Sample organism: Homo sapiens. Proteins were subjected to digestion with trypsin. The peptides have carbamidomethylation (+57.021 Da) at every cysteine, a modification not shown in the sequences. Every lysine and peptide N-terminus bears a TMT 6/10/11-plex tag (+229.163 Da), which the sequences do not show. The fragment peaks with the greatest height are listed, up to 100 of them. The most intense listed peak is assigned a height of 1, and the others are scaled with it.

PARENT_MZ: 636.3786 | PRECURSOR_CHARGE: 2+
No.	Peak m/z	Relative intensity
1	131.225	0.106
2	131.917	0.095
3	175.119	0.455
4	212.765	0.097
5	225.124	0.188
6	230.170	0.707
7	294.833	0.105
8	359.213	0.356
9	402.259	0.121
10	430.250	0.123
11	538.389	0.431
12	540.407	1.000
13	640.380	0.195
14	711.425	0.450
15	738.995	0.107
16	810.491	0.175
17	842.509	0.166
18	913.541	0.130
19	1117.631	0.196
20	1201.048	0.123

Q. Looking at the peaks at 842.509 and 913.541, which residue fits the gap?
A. Observed 71.032, residue mass 71.037, matched to alanine (A).

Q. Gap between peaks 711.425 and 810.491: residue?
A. The residue mass of valine (V) is 99.068, which matches the gap of 99.066.

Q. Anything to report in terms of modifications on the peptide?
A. No.

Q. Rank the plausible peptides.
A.
1. EAPIAVVTSR [near certain, 99%]

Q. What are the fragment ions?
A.
175.119	y1
230.170	tag ion
359.213	b1
402.259	a2
430.250	b2
640.380	b4
711.425	b5
810.491	b6
842.509	y8
913.541	y9

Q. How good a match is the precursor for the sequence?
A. That is an error of -1.7 ppm, since the calculated m/z is 636.3797.